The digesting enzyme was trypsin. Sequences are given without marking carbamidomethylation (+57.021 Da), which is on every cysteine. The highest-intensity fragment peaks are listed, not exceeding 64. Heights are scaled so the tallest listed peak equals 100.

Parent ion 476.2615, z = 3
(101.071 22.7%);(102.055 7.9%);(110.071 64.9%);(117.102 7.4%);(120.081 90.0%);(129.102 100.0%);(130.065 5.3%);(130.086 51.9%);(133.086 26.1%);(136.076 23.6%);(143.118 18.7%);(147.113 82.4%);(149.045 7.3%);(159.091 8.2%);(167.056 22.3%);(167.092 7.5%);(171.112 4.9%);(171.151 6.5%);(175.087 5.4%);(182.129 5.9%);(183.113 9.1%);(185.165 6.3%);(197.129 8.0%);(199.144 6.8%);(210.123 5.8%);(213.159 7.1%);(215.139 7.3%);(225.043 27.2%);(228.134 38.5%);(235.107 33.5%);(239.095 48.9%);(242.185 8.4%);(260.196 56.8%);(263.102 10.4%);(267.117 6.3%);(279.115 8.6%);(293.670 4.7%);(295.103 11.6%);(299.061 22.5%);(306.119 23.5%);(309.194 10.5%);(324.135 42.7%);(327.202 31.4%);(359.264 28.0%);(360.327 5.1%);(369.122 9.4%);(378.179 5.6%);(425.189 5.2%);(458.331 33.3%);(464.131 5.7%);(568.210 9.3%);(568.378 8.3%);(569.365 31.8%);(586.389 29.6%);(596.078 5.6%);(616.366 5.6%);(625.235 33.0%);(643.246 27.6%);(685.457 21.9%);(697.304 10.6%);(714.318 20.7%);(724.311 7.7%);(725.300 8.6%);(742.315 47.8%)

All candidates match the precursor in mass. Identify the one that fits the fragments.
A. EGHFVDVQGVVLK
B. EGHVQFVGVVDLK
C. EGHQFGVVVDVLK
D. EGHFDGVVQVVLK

D, i.e. EGHFDGVVQVVLK.

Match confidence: 99%
Labelled peaks: 101.071 is Q immonium, 102.055 is a(1), 110.071 is H immonium, 120.081 is F immonium, 129.102 is y(1)-H2O, 130.086 is y(1)-NH3, 147.113 is y(1), 171.151 is int VV-CO, 185.165 is int VL-CO, 199.144 is int VV, 213.159 is int VL, 228.134 is int VQ, 235.107 is int FD-CO, 242.185 is y(2)-H2O, 260.196 is y(2), 263.102 is int FD, 306.119 is b(3)-H2O, 324.135 is b(3), 327.202 is int VVQ, 359.264 is y(3), 458.331 is y(4), 568.210 is b(5)-H2O, 569.365 is y(5)-NH3, 586.389 is y(5), 625.235 is b(6)-H2O, 643.246 is b(6), 685.457 is y(6), 714.318 is a(7), 724.311 is b(7)-H2O, 742.315 is b(7)